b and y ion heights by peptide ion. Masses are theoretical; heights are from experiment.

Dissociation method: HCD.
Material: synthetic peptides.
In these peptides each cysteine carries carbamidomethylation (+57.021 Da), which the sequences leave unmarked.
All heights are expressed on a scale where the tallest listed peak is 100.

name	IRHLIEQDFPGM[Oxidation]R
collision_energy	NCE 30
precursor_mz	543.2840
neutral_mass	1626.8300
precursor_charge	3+
# m/z,intensité,attribution
175.12,4,y1+
204.13,3,b3++
238.62,32,y4++
260.67,17,b4++
270.19,8,b2+
312.15,9,y5++
317.21,16,b5++
379.18,12,y3+
381.73,31,b6++
407.25,25,b3+
445.76,21,b7++
476.23,100,y4+
503.28,93,b8++
520.34,59,b4+
576.81,5,b9++
623.30,28,y5+
633.42,37,b5+
738.32,25,y6+
762.46,27,b6+
866.38,12,y7+
890.52,3,b7+
995.43,11,y8+
1005.55,21,b8+
1152.62,7,b9+

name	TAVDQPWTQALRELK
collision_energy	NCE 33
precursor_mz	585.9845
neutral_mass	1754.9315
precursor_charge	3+
# m/z,intensité,attribution
147.11,12,y1+
173.09,69,b2+
260.20,14,y2+
272.16,7,b3+
387.19,4,b4+
389.24,2,y3+
479.79,5,y8++
515.25,2,b5+
545.34,8,y4+
572.83,8,y9++
621.35,100,y10++
658.42,8,y5+
685.38,17,y11++
729.46,15,y6+
742.90,34,y12++
792.43,38,y13++
827.95,8,y14++
857.52,16,y7+
958.57,34,y8+
1144.65,11,y9+
1241.70,35,y10+

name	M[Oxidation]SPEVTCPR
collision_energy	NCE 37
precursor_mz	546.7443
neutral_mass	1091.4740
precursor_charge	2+
# m/z,intensité,attribution
175.12,5,y1+
235.07,20,b2+
272.17,14,y2+
429.71,21,y7++
432.20,13,y3+
533.25,51,y4+
632.32,73,y5+
761.36,51,y6+
858.41,100,y7+
945.45,12,y8+

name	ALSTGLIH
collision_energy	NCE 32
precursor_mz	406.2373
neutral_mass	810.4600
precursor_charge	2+
# m/z,intensité,attribution
156.08,100,y1+
185.13,24,b2+
269.16,35,y2+
272.16,8,b3+
382.24,4,y3+
439.27,17,y4+
540.31,10,y5+
627.35,38,y6+
740.43,1,y7+

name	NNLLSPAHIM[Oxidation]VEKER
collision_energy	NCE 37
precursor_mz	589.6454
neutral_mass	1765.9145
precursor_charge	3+
# m/z,intensité,attribution
175.12,21,y1+
229.09,100,b2+
304.16,5,y2+
342.18,42,b3+
404.21,1,y6++
432.26,16,y3+
460.75,3,y7++
529.28,51,y8++
561.30,12,y4+
564.80,15,y9++
613.32,76,y10++
656.84,61,y11++
660.37,18,y5+
713.38,19,y12++
769.92,6,y13++
807.40,25,y6+
920.49,21,y7+
1057.55,8,y8+
1128.58,5,y9+
1225.64,4,y10+
1312.67,1,y11+

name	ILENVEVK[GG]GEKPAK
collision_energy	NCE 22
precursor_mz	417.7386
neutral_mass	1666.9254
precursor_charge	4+
# m/z,intensité,attribution
147.11,3,y1+
227.18,21,b2+
315.20,9,y3+
324.19,3,y8+++
356.22,5,b3+
367.21,3,y9+++
400.23,7,y10+++
436.25,40,y7++
438.25,2,y11+++
443.30,3,y4+
470.26,42,b4+
481.26,14,y12+++
485.79,100,y8++
518.95,59,y13+++
550.31,76,y9++
569.33,22,b5+
599.84,17,y10++
629.36,13,y6+
656.86,43,y11++
698.37,5,b6+
721.39,17,y12++
871.50,2,y7+

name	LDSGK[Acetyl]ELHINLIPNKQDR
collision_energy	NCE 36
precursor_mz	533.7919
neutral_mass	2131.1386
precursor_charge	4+
# m/z,intensité,attribution
175.12,11,y1+
229.12,11,b2+
379.20,19,y6++
418.20,5,y3+
461.74,3,b8++
546.30,6,y4+
575.30,1,b10++
605.85,1,y10++
660.34,8,y5+
674.38,6,y11++
730.92,2,y12++
757.40,100,y6+
795.44,3,y13++
870.48,6,y7+
909.01,3,y15++
922.46,6,b8+
1035.55,4,b9+
1097.61,6,y9+
1149.59,7,b10+
1210.69,3,y10+

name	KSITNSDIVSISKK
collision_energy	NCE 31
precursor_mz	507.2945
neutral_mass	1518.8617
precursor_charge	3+
# m/z,intensité,attribution
147.11,13,y1+
216.13,20,b2+
272.66,1,b5++
275.21,6,y2+
281.68,7,y5++
331.22,13,y6++
362.24,20,y3+
373.69,5,b7++
387.76,4,y7++
430.23,2,b8++
475.32,15,y4+
488.79,2,y9++
523.28,2,b10++
544.31,8,b5+
562.36,100,y5+
631.34,5,b6+
661.42,53,y6+
696.39,2,y13++
746.37,64,b7+
774.51,5,y7+
859.45,38,b8+
889.54,4,y8+
958.52,3,b9+
976.57,4,y9+

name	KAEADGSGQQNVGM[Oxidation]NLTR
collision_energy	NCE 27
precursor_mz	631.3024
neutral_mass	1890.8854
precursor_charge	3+
# m/z,intensité,attribution
175.12,5,y1+
200.14,2,b2+
276.17,11,y2+
325.67,2,y5++
329.18,5,b3+
354.18,3,y6++
358.66,2,b8++
389.25,3,y3+
400.22,4,b4+
403.71,6,y7++
422.69,9,b9++
460.73,2,y8++
486.72,12,b10++
503.29,11,y4+
515.25,8,b5+
524.76,4,y9++
543.74,26,b11++
572.27,4,b6+
593.28,25,b12++
621.79,3,b13++
650.33,8,y5+
659.30,14,b7+
689.33,2,y13++
707.35,100,y6+
716.32,10,b8+
806.42,19,y7+
808.87,2,b16++
844.38,21,b9+
920.46,19,y8+
972.44,10,b10+
1048.52,5,y9+
1086.48,9,b11+
1185.55,2,b12+

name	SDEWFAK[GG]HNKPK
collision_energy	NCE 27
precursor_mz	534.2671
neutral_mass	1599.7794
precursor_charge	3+
# m/z,intensité,attribution
147.11,2,y1+
203.07,42,b2+
244.17,15,y2+
312.18,2,y5++
332.11,17,b3+
372.26,2,y3+
433.25,5,y6++
468.77,22,y7++
486.30,5,y4+
518.19,5,b4+
542.31,68,y8++
623.36,7,y5+
635.35,86,y9++
665.26,1,b5+
679.32,2,b10++
699.87,100,y10++
727.84,1,b11++
757.38,33,y11++
865.50,2,y6+
936.54,4,y7+
1083.61,2,y8+

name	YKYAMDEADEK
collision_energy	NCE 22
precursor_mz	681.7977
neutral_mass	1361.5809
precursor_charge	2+
# m/z,intensité,attribution
147.11,4,y1+
276.16,26,y2+
292.17,58,b2+
455.23,16,b3+
462.22,3,y4+
526.27,7,b4+
591.26,8,y5+
600.27,15,y10++
657.31,6,b5+
706.29,11,y6+
772.33,6,b6+
837.33,17,y7+
901.38,2,b7+
908.37,28,y8+
972.41,1,b8+
1071.43,100,y9+
1087.44,24,b9+
1216.48,4,b10+

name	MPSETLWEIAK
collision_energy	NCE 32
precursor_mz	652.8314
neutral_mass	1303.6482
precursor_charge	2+
# m/z,intensité,attribution
147.11,26,y1+
218.15,32,y2+
229.10,14,b2+
316.13,19,b3+
331.23,18,y3+
445.18,6,b4+
460.28,19,y4+
546.22,3,b5+
587.31,100,y10++
646.36,36,y5+
659.31,8,b6+
759.44,18,y6+
845.39,3,b7+
860.49,34,y7+
974.43,8,b8+
989.53,28,y8+
1076.56,79,y9+
1158.55,1,b10+
1173.61,37,y10+

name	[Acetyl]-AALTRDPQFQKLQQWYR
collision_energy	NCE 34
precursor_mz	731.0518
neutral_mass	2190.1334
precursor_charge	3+
# m/z,intensité,attribution
175.12,26,y1+
185.09,21,b2+
298.18,15,b3+
338.18,19,y2+
399.22,6,b4+
511.28,18,y7++
524.26,25,y3+
555.32,10,b5+
648.85,9,y9++
652.32,31,y4+
670.35,100,b6+
706.39,20,b12++
761.40,44,y11++
767.40,6,b7+
780.38,74,y5+
893.46,89,y6+
895.46,75,b8+
947.49,26,y14++
1004.03,9,y15++
1021.56,51,y7+
1039.55,12,y16++
1042.53,25,b9+
1149.62,23,y8+
1170.59,26,b10+
1296.68,16,y9+
1298.69,11,b11+

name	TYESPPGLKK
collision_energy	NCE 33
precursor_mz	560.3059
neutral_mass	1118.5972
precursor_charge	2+
# m/z,intensité,attribution
147.11,12,y1+
265.12,54,b2+
275.21,10,y2+
320.21,6,y6++
363.73,3,y7++
388.29,2,y3+
394.16,10,b3+
445.31,4,y4+
481.19,2,b4+
509.78,4,y9++
542.37,23,y5+
639.42,100,y6+
726.45,66,y7+
855.49,72,y8+
1018.56,6,y9+